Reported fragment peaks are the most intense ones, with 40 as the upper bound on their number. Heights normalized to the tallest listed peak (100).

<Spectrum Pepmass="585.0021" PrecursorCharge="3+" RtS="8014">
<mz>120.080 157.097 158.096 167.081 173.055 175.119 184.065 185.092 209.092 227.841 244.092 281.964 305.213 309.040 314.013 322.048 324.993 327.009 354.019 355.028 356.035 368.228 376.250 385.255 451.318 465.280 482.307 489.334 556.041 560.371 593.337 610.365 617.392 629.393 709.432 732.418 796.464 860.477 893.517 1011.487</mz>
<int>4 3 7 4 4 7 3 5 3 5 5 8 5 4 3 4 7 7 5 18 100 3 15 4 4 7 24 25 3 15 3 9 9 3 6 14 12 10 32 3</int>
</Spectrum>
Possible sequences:
1) [+304.2071]-ALAGDQPSVQPPLR: very high
Modifications: a TMTpro tag on the N-terminus
Calculated mass: 1751.9855 Da
Error: -0.6 ppm
Intensity explained: 54%
From protein: Filamin-A (FLNA, P21333)
Residues: 1740-1753
What each peak is:
mz,ion
175.119,y1
385.255,y3
482.307,y4
610.365,y5
709.432,y6
796.464,y7
893.517,y8
376.250,b1
489.334,b2
560.371,b3
617.392,b4
732.418,b5
860.477,b6
368.228,y3-17
465.280,y4-17
593.337,y5-17
157.097,PS-28 internal
167.081,PS-18 internal
173.055,GD internal
185.092,PS internal
244.092,DQ internal
305.213,whole tag

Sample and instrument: The sample material stems from Homo sapiens. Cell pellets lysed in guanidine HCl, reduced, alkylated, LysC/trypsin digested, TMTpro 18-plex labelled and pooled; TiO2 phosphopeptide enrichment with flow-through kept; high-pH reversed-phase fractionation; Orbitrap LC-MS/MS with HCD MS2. Recorded for this sample: method: TMTpro 18-plex, Orbitrap HCD MS2. The protein sample was treated with trypsin for digestion. Fragmentation was carried out by HCD.